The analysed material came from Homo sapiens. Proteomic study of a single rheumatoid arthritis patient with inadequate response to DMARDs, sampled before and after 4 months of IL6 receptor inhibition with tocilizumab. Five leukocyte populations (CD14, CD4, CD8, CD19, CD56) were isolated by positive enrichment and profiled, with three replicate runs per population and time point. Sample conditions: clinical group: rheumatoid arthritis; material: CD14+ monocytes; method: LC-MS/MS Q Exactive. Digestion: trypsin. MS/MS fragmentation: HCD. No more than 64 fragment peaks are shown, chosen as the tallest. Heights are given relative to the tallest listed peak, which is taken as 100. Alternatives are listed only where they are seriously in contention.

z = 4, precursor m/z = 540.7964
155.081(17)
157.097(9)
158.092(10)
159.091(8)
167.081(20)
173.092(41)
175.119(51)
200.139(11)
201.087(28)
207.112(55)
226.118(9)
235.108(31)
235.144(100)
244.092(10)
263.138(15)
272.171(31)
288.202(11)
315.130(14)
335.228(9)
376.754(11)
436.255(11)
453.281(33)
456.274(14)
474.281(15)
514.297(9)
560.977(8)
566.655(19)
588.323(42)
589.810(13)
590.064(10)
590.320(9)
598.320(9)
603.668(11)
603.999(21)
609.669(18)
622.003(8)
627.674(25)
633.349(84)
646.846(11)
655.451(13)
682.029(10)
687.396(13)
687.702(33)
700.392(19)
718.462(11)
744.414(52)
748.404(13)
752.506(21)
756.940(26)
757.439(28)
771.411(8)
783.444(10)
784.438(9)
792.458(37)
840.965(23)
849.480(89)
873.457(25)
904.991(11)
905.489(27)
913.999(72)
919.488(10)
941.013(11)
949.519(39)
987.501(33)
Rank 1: VYAENAIRKKNEGVNWLR (very strong, 99%)
Modifications: none
Formula: C96H154N30O27
Calculated mass: 2159.1600 Da
Intensity explained: 73%
Protein match: Charged multivesicular body protein 1a (CHMP1A, Q9HD42)
Position in protein: 47-64
Protein's organism: Homo sapiens
Neutral mass: 2159.156 Da
Order not fixed by the main ion series: R8-K10
Peak identities: 235.144 [a2], 849.480 [y14^2], 633.349 [y16^3], 913.999 [y15^2], 207.112 [int(YA-CO)], 744.414 [y6], 175.119 [y1], 588.323 [y4], 173.092 [int(AE-CO)], 949.519 [y16^2], 792.458 [y13^2], 987.501 [y8], 687.702 [y17^3], 235.108 [int(YA)], 201.087 [int(AE)], 757.439 [y12^2 13C], 905.489 [y15-NH3^2], 756.940 [y12^2], 873.457 [y7], 840.965 [y14-NH3^2], 566.655 [y14^3], 700.392 [y11^2], 609.669 [y15^3], 474.281 [y3], 263.138 [b2], 315.130 [int(AEN)], 687.396 [y5], 941.013 [y16-NH3^2], 288.202 [y2], 904.991 [y15-H2O^2], 158.092 [y1-NH3], 244.092 [int(EN)], 157.097 [int(GV)], 159.091 [Imm-W]